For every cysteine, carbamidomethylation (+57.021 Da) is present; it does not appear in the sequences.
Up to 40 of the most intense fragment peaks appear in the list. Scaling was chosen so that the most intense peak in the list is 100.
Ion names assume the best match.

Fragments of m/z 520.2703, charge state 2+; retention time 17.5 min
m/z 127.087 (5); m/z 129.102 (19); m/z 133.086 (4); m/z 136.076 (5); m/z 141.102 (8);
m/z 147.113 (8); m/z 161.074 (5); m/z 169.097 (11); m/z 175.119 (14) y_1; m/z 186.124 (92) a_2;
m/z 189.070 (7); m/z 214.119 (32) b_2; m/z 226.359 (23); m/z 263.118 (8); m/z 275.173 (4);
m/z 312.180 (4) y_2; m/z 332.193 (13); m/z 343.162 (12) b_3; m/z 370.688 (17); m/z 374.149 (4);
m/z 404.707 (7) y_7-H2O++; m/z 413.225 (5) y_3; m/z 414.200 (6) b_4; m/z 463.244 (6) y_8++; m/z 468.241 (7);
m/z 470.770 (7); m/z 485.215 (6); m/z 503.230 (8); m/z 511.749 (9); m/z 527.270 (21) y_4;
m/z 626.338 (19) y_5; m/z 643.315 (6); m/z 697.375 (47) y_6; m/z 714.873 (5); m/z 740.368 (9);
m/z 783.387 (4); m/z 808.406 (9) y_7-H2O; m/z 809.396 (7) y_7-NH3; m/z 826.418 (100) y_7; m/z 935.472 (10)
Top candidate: NVEAVNTHR, confident
PTMs: none
Monoisotopic mass: 1038.5207 Da
Error: +5.2 ppm
Bonds covered: 8 of 8
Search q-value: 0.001
Peptide ends: one end was not made by the enzyme
Stretches of unproven order: none

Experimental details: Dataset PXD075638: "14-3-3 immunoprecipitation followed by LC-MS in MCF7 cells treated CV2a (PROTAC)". The sample derives from Homo sapiens. The sample: strain: MCF7; material: cells; extract: pan-14-3-3 immunoprecipitation. The peptides result from digestion with trypsin. Acquisition details: instrument Orbitrap Exploris 480, fragmentation HCD.